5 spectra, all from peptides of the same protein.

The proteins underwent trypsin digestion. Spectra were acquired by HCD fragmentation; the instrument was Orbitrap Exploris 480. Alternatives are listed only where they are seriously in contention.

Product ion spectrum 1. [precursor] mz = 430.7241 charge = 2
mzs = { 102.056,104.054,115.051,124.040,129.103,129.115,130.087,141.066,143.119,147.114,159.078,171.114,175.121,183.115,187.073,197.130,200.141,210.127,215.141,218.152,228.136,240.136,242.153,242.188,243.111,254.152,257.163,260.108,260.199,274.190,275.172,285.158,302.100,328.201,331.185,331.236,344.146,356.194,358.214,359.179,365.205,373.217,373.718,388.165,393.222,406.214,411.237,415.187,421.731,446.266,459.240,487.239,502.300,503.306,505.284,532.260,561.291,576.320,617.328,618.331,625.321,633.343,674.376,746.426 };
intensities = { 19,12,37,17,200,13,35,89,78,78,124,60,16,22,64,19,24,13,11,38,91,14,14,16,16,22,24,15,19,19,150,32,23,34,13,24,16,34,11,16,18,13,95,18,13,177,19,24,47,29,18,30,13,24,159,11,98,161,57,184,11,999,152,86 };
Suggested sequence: GELDDALK 99%
Annotation: 147.114 (y1+) | 260.199 (y2+) | 331.236 (y3+) | 446.266 (y4+) | 561.291 (y5+) | 674.376 (y6+) | 187.073 (b2+) | 415.187 (b4+) | 129.103 (y1-H2O+) | 130.087 (y1-NH3+) | 242.188 (y2-H2O+) | 159.078 (a2+) | 102.056 (Imm-E)
Probably co-isolated: GGLGAVMGAK/2 at m/z 430.74, with 115.051 (b2+) | 218.152 (y2+) | 228.136 (b3+) | 275.172 (y3+) | 285.158 (b4+) | 356.194 (b5+) | 406.214 (y4+) | 505.284 (y5+) | 576.320 (y6+) | 633.343 (y7+) | 746.426 (y8+)

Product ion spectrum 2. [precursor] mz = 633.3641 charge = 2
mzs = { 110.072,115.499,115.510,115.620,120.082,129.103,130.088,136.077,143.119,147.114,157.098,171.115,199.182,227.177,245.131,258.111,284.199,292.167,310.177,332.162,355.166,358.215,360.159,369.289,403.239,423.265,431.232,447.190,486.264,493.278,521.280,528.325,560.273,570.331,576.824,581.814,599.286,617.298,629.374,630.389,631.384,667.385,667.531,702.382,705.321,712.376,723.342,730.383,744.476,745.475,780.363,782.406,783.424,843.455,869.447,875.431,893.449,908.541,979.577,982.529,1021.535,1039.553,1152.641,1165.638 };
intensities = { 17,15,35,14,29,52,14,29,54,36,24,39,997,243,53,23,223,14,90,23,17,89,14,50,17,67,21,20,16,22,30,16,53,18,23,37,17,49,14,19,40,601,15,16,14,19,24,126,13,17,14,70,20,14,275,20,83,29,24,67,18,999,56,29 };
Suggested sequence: LIGLSDPFLYK 99%
Annotation: 147.114 (y1+) | 310.177 (y2+) | 423.265 (y3+) | 570.331 (y4+) | 667.385 (y5+) | 782.406 (y6+) | 869.447 (y7+) | 982.529 (y8+) | 1039.553 (y9+) | 1152.641 (y10+) | 576.824 (y10++) | 227.177 (b2+) | 284.199 (b3+) | 129.103 (y1-H2O+) | 130.088 (y1-NH3+) | 292.167 (y2-H2O+) | 1021.535 (y9-H2O+) | 199.182 (a2+) | 143.119 (int IG-CO) | 171.115 (int IG) | 245.131 (int PF) | 358.215 (int PFL) | 360.159 (int DPF) | 447.190 (int SDPF) | 521.280 (int PFLY) | 120.082 (Imm-F) | 136.077 (Imm-Y)

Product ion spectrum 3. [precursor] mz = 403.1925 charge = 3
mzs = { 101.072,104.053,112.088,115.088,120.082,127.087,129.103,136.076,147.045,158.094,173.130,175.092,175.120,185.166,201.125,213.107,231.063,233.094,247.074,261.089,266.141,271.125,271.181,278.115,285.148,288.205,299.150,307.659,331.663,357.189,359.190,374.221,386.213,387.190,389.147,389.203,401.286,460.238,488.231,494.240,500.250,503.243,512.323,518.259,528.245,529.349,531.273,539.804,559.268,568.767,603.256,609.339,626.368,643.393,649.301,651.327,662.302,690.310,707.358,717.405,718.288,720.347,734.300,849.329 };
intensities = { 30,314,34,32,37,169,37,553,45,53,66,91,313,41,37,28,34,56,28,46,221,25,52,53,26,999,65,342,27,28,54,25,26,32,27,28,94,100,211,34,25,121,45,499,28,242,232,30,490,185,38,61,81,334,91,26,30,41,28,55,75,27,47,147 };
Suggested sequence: AMREAMDDLR 99%
Annotation: 175.120 (y1+) | 288.205 (y2+) | 518.259 (y4+) | 649.301 (y5+) | 720.347 (y6+) | 503.243 (y8++) | 568.767 (y9++) | 359.190 (b3+) | 488.231 (b4+) | 559.268 (b5+) | 690.310 (b6+) | 158.094 (y1-NH3+) | 271.181 (y2-NH3+) | 500.250 (y4-H2O+) | 494.240 (y8-H2O++) | 175.092 (a2+) | 460.238 (a4+) | 531.273 (a5+) | 231.063 (int DD) | 247.074 (int MD) | 357.189 (int REA) | 104.053 (Imm-M) | 112.088 (Imm-R-NH3)

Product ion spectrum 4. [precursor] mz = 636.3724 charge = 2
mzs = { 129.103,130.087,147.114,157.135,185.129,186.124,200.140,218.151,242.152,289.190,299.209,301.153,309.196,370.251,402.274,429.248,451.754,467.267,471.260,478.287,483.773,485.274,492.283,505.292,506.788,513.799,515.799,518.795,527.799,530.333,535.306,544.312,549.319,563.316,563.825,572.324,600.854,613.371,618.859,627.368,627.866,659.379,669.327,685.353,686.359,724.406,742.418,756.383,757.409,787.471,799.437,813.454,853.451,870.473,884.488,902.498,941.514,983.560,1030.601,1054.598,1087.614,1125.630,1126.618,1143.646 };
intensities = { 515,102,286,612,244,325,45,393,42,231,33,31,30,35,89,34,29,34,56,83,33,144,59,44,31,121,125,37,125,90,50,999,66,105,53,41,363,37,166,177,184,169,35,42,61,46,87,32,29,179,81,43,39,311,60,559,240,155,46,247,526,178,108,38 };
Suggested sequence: ALGKDKEQLAAK 99%
Annotation: 147.114 (y1+) | 218.151 (y2+) | 289.190 (y3+) | 402.274 (y4+) | 530.333 (y5+) | 659.379 (y6+) | 787.471 (y7+) | 902.498 (y8+) | 451.754 (y8++) | 1030.601 (y9+) | 515.799 (y9++) | 1087.614 (y10+) | 544.312 (y10++) | 600.854 (y11++) | 185.129 (b2+) | 242.152 (b3+) | 370.251 (b4+) | 485.274 (b5+) | 613.371 (b6+) | 742.418 (b7+) | 870.473 (b8+) | 983.560 (b9+) | 492.283 (b9++) | 1054.598 (b10+) | 527.799 (b10++) | 1125.630 (b11+) | 563.316 (b11++) | 129.103 (y1-H2O+) | 130.087 (y1-NH3+) | 200.140 (y2-H2O+) | 884.488 (y8-H2O+) | 506.788 (y9-H2O++) | 535.306 (y10-H2O++) | 467.267 (b5-H2O+) | 724.406 (b7-H2O+) | 853.451 (b8-NH3+) | 483.773 (b9-NH3++) | 518.795 (b10-H2O++) | 157.135 (a2+) | 627.368 (p-H2O++) | 627.866 (p-NH3++) | 186.124 (int GK) | 299.209 (int LGK) | 301.153 (int GKD) | 429.248 (int GKDK)

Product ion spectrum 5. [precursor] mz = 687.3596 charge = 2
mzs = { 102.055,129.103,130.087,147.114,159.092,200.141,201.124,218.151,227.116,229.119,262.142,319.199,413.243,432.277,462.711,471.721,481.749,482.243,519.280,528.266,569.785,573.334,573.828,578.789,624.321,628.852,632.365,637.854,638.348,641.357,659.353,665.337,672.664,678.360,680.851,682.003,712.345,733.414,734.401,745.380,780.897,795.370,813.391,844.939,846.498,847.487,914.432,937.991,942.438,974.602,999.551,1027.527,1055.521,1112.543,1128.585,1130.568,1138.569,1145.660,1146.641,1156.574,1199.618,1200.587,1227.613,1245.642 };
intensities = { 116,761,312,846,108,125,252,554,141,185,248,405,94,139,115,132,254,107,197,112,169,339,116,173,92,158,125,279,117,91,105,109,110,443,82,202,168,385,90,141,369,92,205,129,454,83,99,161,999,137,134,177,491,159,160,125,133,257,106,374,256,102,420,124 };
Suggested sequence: SRFTGYTELTAK 99%
Annotation: 147.114 (y1+) | 218.151 (y2+) | 319.199 (y3+) | 1130.568 (y10+) | 712.345 (b6+) | 813.391 (b7+) | 942.438 (b8+) | 471.721 (b8++) | 1055.521 (b9+) | 528.266 (b9++) | 1156.574 (b10+) | 578.789 (b10++) | 1227.613 (b11+) | 129.103 (y1-H2O+) | 130.087 (y1-NH3+) | 200.141 (y2-H2O+) | 201.124 (y2-NH3+) | 227.116 (b2-NH3+) | 462.711 (b8-H2O++) | 1138.569 (b10-H2O+) | 569.785 (b10-H2O++) | 1027.527 (a9+) | 1199.618 (a11+) | 678.360 (p-H2O++) | 102.055 (Imm-E)
Probably co-isolated: VEGNKLTLSGIDK/2 at m/z 687.39, with 229.119 (b2+) | 262.142 (y2+) | 519.280 (y5+) | 632.365 (y6+) | 733.414 (y7+) | 846.498 (y8+) | 999.551 (b10+) | 1145.660 (y11+)

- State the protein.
  Alanine--tRNA ligase (alaS, A0A4P6HHZ8, Solidesulfovibrio carbinolicus).

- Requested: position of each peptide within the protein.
  LIGLSDPFLYK (318-328), SRFTGYTELTAK (460-471), GELDDALK (718-725), ALGKDKEQLAAK (747-758), AMREAMDDLR (791-800).

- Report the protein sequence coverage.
  The coverage comes to 53 of 880 residues, or 6%.